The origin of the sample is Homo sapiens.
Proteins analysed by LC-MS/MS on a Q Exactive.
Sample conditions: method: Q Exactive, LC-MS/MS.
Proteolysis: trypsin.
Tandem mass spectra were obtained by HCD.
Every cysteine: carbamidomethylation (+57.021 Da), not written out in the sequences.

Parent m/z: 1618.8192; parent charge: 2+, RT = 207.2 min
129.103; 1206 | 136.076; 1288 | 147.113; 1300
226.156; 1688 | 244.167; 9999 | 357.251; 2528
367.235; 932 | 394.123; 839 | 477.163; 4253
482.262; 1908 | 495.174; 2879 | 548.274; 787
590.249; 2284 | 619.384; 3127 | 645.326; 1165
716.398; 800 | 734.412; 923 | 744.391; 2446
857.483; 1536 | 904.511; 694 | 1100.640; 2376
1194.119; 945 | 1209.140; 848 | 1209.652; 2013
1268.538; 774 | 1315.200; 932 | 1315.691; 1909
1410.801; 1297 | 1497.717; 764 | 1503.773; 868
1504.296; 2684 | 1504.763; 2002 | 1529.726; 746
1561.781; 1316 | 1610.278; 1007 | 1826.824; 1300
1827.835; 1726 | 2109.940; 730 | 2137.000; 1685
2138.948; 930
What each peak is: y1-H2O at 129.103; Imm-Y at 136.076; y1 at 147.113; y2-H2O at 226.156; y2 at 244.167; y3 at 357.251; int. PVGI at 367.235; b3 at 394.123; b4-H2O at 477.163; int. PVGID at 482.262; b4 at 495.174; b5-H2O at 590.249; y5 at 619.384; int. PVGIDY at 645.326; y6-H2O at 716.398; y6 at 734.412; y8 at 904.511; y10 at 1100.640; y21++ at 1209.140; y21++ isotope at 1209.652; b10 at 1268.538; y23++ at 1315.200; y23++ isotope at 1315.691; y13 at 1410.801; y26++ at 1503.773; parent-NH3++ at 1610.278; b15 at 1826.824; b15 isotope at 1827.835; b18 at 2137.000
Top candidate: DDYTIPDEYRIGPYQPNVPVGIDYVIPK
Conf.: firm, 99%
Other candidates: n/a
Molecular formula: C150H222N34O46
Calculated mass: 3235.6077 Da
Error: +5.0 ppm
Backbone bonds with an ion: 14 of 27
From protein: Matrin-3 (MATR3, P43243)
Neutral mass: 3235.624 Da
Residues the ladder does not order: P6-D7, E8-R10, I11-Q15, P16-V18, P19-V20, G21-I22, Y24-V25